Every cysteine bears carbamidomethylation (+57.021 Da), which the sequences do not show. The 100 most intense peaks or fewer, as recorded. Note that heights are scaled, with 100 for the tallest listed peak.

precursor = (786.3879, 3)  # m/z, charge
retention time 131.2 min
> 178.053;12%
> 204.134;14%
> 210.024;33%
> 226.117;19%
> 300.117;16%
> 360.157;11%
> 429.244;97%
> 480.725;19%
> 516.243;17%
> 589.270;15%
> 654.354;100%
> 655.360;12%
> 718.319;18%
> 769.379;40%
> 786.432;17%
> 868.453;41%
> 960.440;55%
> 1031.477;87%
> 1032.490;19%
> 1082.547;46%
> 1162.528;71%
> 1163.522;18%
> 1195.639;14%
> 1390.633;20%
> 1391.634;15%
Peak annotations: 204.134 [y2] | 226.117 [internal-PQ] | 360.157 [internal-MLD] | 429.244 [y4] | 480.725 [b8(2+)] | 516.243 [b9(2+)] | 589.270 [b5] | 654.354 [y6] | 655.360 [y6 isotope] | 718.319 [b6] | 769.379 [y7] | 868.453 [y8] | 960.440 [b8] | 1031.477 [b9] | 1082.547 [y10] | 1162.528 [b10] | 1163.522 [b10 isotope] | 1195.639 [y11] | 1390.633 [b12] | 1391.634 [b12 isotope]
Candidates, best first:
1. RSMVDELEAMLDVVDPQPQGK (99%)
Modified residues: none
Theoretical neutral mass: 2356.1403 Da
Intensity explained: 88%
Bond coverage: 12 of 20
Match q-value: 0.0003
Observed mass: 2356.142 Da
Residues the ladder does not order: R1-D5, L7-E8, P16-Q17, P18-Q19, G20-K21

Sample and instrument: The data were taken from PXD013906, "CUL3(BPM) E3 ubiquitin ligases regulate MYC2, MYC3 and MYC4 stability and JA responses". The sample material stems from Arabidopsis thaliana. Recorded for this sample: material: seedlings; genotype: 35S:GFP-BPM6 overexpression; extract: co-immunoprecipitation. Enzyme: trypsin. The mass spectrometer was Q Exactive.